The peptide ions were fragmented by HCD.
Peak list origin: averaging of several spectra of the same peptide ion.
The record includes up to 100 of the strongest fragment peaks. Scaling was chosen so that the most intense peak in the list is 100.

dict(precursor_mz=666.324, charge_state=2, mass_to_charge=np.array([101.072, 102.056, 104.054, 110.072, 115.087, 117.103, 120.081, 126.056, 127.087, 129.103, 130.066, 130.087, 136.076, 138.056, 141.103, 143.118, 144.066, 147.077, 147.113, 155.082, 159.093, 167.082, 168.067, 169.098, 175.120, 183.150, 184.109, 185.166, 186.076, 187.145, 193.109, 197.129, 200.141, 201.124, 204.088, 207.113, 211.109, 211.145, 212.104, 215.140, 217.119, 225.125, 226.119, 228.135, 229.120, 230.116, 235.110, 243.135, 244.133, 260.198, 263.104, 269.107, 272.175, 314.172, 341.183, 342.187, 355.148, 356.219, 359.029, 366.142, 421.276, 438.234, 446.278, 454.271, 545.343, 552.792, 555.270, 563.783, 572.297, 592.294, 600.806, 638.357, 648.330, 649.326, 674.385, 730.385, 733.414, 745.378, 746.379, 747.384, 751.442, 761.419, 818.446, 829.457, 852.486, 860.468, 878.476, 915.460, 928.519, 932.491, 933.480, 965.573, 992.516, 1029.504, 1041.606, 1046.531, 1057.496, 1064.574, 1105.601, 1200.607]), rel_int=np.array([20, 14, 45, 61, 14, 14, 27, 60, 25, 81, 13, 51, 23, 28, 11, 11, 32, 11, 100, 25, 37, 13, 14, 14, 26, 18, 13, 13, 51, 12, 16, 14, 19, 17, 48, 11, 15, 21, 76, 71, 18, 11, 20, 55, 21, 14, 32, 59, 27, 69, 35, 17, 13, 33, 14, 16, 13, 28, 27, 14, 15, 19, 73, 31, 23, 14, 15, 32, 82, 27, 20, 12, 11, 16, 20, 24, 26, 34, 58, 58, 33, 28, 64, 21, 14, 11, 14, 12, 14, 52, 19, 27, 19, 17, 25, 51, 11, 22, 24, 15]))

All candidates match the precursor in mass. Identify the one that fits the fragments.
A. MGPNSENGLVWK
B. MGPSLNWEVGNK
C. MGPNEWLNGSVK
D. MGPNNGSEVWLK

D, that is, MGPNNGSEVWLK.

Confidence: 0.99
Explained peaks:
147.113	y1
572.297	y10^2+
129.103	y1-H2O
446.278	y3
260.198	y2
818.446	y7
932.491	y8
130.087	y1-NH3
1046.531	y9
104.054	imm M
159.093	imm W
563.783	y10-NH3^2+
761.419	y6
592.294	y11-NH3^2+
545.343	y4
674.385	y5
600.806	y11^2+
933.480	y8 M+1
1029.504	y9-NH3
1200.607	y11
102.056	imm E
915.460	y8-NH3